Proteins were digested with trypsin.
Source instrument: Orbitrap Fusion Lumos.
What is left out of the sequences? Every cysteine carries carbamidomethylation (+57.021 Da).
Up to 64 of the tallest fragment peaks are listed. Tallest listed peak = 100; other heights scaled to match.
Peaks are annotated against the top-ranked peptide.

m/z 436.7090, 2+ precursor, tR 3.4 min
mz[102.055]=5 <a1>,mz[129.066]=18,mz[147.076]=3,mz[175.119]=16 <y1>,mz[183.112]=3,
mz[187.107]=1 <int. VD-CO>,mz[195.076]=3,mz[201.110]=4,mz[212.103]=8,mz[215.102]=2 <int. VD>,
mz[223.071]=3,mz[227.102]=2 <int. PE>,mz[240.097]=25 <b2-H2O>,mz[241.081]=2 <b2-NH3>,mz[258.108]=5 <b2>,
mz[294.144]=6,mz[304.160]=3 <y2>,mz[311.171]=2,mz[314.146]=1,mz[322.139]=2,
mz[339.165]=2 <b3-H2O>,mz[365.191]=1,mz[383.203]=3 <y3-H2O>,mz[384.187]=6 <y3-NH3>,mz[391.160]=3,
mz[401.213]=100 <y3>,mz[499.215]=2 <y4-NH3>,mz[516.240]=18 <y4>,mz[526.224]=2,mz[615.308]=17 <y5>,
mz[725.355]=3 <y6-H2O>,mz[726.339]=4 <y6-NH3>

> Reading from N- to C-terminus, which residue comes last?
Arginine, written R.

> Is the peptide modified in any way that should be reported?
No, none.

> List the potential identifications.
- EQVDPER - 0.99

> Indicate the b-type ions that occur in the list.
b2.

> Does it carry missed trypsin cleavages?
Missed sites: 0.

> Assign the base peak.
You are looking at y3 at m/z 401.213, which corresponds to the last 3 residues (PER), charge 1+.

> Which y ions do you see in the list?
y1, y2, y3, y4 and y5.